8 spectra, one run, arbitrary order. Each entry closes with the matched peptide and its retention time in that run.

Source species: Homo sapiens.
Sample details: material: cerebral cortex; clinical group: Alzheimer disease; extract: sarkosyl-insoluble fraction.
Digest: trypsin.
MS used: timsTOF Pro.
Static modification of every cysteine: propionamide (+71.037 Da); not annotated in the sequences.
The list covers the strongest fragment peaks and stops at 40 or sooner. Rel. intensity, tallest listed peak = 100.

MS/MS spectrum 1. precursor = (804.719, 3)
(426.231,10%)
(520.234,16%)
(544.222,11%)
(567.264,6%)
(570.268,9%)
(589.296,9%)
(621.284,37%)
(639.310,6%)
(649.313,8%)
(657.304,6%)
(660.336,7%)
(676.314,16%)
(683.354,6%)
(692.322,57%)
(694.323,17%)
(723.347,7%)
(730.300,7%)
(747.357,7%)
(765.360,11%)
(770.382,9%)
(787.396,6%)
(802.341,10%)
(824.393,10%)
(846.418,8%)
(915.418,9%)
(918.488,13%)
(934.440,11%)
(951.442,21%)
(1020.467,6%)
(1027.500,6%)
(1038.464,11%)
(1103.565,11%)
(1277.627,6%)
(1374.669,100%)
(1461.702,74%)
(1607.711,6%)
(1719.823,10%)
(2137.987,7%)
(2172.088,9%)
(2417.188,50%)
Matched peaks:
y5: 520.23
int. PCGQL: 570.27
y6: 621.28
y12++: 639.31
b6-H2O: 676.31
int. PCGQLL: 683.35
y7: 692.32
b6: 694.32
b7-H2O: 747.36
b7: 765.36
y8-H2O: 787.40
y15++: 824.39
y9: 918.49
b8: 951.44
b9-H2O: 1020.47
b9: 1038.46
y11: 1103.57
y12: 1277.63
y13: 1374.67
y14: 1461.70
y19-NH3: 2137.99
Top candidate: GSIYCVAWSPCGQLLATGSNDK [99%]
RT: 79.7 min

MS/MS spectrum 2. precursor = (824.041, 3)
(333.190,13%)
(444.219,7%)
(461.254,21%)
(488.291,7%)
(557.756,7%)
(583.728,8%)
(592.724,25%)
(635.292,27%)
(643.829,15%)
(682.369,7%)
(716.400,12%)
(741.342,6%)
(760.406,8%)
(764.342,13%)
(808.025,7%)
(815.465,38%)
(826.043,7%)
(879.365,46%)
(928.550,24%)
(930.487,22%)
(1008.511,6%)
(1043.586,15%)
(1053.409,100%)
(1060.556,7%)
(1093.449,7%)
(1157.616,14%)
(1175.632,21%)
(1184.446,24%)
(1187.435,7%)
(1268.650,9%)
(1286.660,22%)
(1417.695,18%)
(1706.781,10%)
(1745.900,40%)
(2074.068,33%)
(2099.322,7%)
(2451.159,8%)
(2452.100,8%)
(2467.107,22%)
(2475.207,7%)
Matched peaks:
y3: 333.19
y4-NH3: 444.22
y4: 461.25
int. VKPY: 488.29
y9-H2O++: 583.73
y9++: 592.72
y5: 635.29
b11++: 643.83
b6: 716.40
y6: 764.34
b7: 815.47
y7: 879.37
b8: 928.55
b9: 1043.59
y8: 1053.41
y9: 1184.45
b11-H2O: 1268.65
b11: 1286.66
b12: 1417.70
b14: 1706.78
Top candidate: VEVKPYVLDDQMCDECQGTR [99%]
RT: 53.7 min

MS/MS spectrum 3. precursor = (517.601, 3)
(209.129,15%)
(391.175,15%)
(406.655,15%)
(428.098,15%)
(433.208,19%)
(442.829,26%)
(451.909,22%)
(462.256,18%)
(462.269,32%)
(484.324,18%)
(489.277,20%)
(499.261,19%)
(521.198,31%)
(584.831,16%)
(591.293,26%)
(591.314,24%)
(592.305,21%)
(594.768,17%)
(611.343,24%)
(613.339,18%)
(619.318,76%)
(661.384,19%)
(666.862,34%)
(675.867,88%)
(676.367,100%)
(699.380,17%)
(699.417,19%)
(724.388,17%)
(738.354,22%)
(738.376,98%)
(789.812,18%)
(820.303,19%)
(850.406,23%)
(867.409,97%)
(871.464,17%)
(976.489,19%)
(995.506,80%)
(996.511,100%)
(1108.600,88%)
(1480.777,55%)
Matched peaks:
y4: 462.26
y5: 591.29
y10++: 611.34
y11-H2O++: 666.86
y11++: 675.87
y11++ isotope: 676.37
y6: 738.38
y7: 867.41
y8: 995.51
y8 isotope: 996.51
y9: 1108.60
Top candidate: AEELLKEFESEVK [99%]
RT: 66.8 min

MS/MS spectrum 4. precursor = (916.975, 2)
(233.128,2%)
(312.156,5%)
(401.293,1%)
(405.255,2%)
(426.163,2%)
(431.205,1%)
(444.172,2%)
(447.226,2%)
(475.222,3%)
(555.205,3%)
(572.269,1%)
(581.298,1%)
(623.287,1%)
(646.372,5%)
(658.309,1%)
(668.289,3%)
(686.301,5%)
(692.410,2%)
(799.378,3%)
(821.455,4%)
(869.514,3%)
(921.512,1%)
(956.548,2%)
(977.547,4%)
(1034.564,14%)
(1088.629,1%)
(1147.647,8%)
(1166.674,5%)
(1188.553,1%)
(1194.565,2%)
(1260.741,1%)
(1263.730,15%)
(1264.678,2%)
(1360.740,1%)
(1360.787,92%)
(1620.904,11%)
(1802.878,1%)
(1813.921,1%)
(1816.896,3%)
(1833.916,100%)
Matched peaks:
y3: 401.29
b4-H2O: 426.16
b4: 444.17
b5-H2O: 555.21
a6: 658.31
b6-H2O: 668.29
b6: 686.30
y6: 692.41
b7: 799.38
y7: 821.46
y9: 977.55
y10: 1034.56
y11: 1147.65
y12: 1260.74
Top candidate: EQADELLGGVEGAYILR [99%]
RT: 84.7 min

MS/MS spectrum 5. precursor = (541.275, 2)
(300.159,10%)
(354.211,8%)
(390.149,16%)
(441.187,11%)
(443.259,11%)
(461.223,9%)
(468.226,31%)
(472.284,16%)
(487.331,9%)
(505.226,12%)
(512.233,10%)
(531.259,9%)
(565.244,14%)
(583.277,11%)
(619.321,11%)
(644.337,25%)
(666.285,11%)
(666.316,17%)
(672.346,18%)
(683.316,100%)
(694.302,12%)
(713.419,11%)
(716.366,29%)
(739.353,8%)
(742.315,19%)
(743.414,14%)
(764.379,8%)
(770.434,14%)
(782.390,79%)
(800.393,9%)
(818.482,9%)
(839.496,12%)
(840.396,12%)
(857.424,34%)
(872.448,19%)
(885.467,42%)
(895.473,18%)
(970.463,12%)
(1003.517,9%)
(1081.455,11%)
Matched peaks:
b3: 300.16
y3: 468.23
y4-NH3: 565.24
y5-NH3: 666.29
y5: 683.32
y6-H2O: 764.38
y6: 782.39
y7: 895.47
Top candidate: GELVTNCFK [98%]
RT: 37.7 min

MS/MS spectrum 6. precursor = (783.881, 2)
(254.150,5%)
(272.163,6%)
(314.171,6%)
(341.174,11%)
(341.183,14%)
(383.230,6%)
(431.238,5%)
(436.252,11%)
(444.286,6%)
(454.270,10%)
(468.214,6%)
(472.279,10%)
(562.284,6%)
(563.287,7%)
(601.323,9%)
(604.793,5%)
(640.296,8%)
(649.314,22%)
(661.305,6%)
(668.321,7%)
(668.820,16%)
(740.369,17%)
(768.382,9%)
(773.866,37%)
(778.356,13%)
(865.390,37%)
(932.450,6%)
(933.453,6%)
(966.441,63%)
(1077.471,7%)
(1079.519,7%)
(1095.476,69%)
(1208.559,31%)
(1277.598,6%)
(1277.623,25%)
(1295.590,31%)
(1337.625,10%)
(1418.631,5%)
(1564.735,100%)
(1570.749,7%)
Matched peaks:
b3-H2O: 254.15
b3: 272.16
b4-H2O: 341.18
b5-H2O: 454.27
b5: 472.28
y5: 562.28
b6: 601.32
y11++: 604.79
y6: 649.31
y7: 778.36
y8: 865.39
y9: 966.44
y10-H2O: 1077.47
y10: 1095.48
y11: 1208.56
y12-H2O: 1277.60
y12: 1295.59
Top candidate: ASLSLETSESSQEAK [99%]
RT: 32.3 min

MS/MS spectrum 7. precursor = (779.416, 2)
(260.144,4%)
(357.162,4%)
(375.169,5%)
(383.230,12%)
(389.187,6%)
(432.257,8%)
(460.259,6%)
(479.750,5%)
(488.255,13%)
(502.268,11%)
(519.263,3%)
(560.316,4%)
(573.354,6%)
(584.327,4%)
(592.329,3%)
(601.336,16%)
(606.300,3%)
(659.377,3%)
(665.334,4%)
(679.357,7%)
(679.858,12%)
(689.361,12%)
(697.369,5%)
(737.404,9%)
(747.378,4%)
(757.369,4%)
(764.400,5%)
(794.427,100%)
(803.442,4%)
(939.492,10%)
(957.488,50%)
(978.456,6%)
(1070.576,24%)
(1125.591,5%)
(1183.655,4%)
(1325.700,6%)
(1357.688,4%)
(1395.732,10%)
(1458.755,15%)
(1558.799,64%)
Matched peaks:
b3-H2O: 357.16
b3: 375.17
int. TCL: 389.19
y4: 432.26
a4: 460.26
b4: 488.26
int. TCLL: 502.27
y5: 560.32
y10++: 592.33
b5: 601.34
y11++: 679.36
y6: 697.37
b6: 764.40
y7: 794.43
y8-H2O: 939.49
y8: 957.49
y9: 1070.58
y10: 1183.66
y11: 1357.69
y12: 1458.76
Top candidate: VTCLLYPHQVSAR [99%]
RT: 40.8 min

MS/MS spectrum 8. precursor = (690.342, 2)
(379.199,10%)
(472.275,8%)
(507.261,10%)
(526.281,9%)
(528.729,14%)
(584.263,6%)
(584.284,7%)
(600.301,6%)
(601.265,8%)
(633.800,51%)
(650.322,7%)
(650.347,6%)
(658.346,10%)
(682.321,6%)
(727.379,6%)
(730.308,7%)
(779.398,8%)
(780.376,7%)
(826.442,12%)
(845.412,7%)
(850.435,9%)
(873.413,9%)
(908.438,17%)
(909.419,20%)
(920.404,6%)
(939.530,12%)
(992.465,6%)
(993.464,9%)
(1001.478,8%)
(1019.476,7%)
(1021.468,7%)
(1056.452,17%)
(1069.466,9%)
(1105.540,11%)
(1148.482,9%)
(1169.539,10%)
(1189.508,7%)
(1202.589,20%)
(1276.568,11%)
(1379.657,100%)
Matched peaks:
y3: 379.20
y4: 507.26
y8++: 528.73
b5: 600.30
y10++: 633.80
y6: 780.38
b7: 873.41
y7: 909.42
b8: 1001.48
y8: 1056.45
y9-CH4SO: 1105.54
y9: 1169.54
y10-CH4SO: 1202.59
Top candidate: LPLM[+15.9949]ECVQMTK [99%]
RT: 48.9 min